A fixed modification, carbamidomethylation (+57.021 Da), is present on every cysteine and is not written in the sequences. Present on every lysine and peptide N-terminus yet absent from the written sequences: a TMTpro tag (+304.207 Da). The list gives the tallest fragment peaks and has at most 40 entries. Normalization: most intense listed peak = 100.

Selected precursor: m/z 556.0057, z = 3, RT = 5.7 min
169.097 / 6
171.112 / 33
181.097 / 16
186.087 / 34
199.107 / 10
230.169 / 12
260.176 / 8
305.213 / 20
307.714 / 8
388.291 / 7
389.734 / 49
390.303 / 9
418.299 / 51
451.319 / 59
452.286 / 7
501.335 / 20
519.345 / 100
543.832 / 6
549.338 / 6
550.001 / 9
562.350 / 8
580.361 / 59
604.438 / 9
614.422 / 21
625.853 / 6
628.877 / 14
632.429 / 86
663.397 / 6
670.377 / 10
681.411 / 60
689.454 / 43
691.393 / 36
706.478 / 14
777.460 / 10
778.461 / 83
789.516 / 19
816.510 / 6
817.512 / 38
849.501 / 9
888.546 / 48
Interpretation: ITIGQAPTEK, probability 99%
Molecular formula: C62[13C]14H130N14[15N]4O22; Calculated mass: 1664.9958 Da; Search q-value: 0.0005; Measured neutral mass: 1664.995 Da; Order taken from the database: none
Assignments:
451.319: y1
580.361: y2
681.411: y3
778.461: y4
389.734: y4(2+)
849.501: y5
418.299: b1
519.345: b2
632.429: b3
689.454: b4
817.512: b5
888.546: b6
562.350: y2-H2O
663.397: y3-H2O
501.335: b2-H2O
614.422: b3-H2O
390.303: a1
604.438: a3
789.516: a5
550.001: precursor-H2O(3+)
169.097: int. AP
171.112: int. IG
181.097: int. PT-H2O
186.087: int. GQ
199.107: int. PT
305.213: tag ion

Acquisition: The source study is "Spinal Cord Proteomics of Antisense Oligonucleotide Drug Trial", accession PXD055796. Sample organism: Homo sapiens. Sample details: run type: fraction series; material: spinal cord tissue; extract: high-pH reversed-phase peptide fraction; fraction: 06. The digest was prepared with trypsin. Instrument: Orbitrap Astral, HCD.